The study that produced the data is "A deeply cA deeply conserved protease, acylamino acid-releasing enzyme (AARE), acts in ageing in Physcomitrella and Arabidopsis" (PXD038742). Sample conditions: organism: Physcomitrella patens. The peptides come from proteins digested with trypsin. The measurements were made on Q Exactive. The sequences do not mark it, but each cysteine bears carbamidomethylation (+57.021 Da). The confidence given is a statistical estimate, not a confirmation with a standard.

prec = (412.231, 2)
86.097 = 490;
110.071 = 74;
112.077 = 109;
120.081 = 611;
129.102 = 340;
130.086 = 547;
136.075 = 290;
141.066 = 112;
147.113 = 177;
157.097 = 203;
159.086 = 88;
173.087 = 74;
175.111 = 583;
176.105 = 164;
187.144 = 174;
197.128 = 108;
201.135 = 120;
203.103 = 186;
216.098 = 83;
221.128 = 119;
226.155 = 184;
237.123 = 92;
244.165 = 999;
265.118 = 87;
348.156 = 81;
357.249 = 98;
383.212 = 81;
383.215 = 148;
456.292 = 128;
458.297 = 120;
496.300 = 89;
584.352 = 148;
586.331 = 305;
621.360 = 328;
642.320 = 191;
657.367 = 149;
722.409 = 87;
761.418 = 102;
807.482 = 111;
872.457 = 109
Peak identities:
- 86.10: L/I immonium
- 129.10: y1-18
- 130.09: y1-17
- 136.08: Y immonium
- 147.11: y1
- 203.10: b2
- 226.16: y2-18
- 237.12: int(TY-28)
- 244.17: y2
- 265.12: int(TY)
- 348.16: b3-18
- 357.25: y3
- 458.30: y4
- 621.36: y5
- 722.41: y6
Match: TTYTIPK, high, 99%
Monoisotopic mass: 822.4487 Da
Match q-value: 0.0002
Protein: S1 motif domain-containing protein (LOC112287674, A0A2K1K004)
Observed mass: 822.447 Da
Residues whose order the peaks leave open: none